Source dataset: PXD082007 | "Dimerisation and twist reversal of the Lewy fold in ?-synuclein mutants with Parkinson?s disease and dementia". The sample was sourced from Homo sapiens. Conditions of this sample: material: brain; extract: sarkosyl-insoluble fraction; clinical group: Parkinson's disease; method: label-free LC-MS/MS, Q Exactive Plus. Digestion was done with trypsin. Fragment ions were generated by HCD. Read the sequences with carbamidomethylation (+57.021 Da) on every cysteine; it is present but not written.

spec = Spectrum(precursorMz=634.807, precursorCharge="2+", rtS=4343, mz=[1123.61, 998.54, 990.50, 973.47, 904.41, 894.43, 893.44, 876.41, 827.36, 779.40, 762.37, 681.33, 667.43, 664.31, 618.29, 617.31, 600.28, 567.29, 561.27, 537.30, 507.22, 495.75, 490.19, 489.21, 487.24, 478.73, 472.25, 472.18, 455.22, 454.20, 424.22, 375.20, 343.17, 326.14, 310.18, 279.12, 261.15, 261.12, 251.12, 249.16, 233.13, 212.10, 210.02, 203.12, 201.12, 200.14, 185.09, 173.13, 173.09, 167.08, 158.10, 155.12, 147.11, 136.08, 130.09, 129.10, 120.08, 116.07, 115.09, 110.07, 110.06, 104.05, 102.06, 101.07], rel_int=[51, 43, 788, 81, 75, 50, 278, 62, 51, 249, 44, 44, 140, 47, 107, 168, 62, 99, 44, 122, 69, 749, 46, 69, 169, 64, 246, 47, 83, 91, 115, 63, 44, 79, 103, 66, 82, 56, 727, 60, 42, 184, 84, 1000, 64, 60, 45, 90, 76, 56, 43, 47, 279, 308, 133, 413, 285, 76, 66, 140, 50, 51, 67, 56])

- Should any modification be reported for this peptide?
  No modification to report.

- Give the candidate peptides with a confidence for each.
  - FMPNNQLNYK | 0.99

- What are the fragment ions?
  101.07 [imm(Q)], 104.05 [imm(M)], 120.08 [imm(F)], 129.10 [y1-H2O], 130.09 [y1-NH3], 136.08 [imm(Y)], 147.11 [y1], 212.10 [int PN], 251.12 [a2], 279.12 [b2], 310.18 [y2], 326.14 [int PNN], 424.22 [y3], 454.20 [int PNNQ], 487.24 [y8-NH3^2+], 495.75 [y8^2+], 537.30 [y4], 561.27 [y9^2+], 567.29 [int PNNQL], 681.33 [int PNNQLN], 762.37 [y6-NH3], 779.40 [y6], 893.44 [y7], 973.47 [y8-NH3], 990.50 [y8]

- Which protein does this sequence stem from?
  Spermatogenesis-associated protein 2 (SPATA2, Q9UM82), residues 501 to 510.

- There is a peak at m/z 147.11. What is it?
  m/z 147.11 is due to y1, that is, the last residue (K), charge 1+.